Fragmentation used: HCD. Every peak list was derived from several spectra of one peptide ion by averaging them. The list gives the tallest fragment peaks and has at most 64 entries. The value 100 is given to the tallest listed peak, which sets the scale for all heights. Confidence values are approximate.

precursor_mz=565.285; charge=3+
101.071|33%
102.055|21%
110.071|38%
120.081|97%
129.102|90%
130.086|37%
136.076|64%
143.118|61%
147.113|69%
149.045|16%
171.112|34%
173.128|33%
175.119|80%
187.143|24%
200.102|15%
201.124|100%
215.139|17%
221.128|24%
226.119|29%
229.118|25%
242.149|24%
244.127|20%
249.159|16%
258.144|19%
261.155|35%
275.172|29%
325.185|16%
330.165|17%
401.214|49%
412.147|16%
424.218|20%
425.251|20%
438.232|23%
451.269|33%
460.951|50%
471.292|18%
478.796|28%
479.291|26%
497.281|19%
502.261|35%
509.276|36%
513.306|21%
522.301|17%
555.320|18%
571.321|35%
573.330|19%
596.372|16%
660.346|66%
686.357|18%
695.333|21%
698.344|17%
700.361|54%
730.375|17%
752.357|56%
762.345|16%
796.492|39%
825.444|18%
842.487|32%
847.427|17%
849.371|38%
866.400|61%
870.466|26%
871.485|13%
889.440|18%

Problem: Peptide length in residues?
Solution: The peptide is 16 residues long.

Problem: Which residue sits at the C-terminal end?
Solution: Lysine, written K.

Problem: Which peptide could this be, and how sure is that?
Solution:
  VAQTLDSINGGEAYQK, probability 99%

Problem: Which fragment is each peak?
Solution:
129.102	y1-H2O
147.113	y1
136.076	Imm-Y
143.118	a2
866.400	y8
752.357	y7
849.371	y8-NH3
130.086	y1-NH3
509.276	y4
171.112	b2
101.071	Imm-Q
275.172	y2
438.232	y3
102.055	Imm-E
513.306	b5
695.333	y6
258.144	y2-NH3
330.165	internal TLD
698.344	y13++
847.427	precursor++

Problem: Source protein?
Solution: Glutamate--cysteine ligase (gshA, P0A6W9), residues 416 to 431.

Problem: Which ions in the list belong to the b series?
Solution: b2 and b5.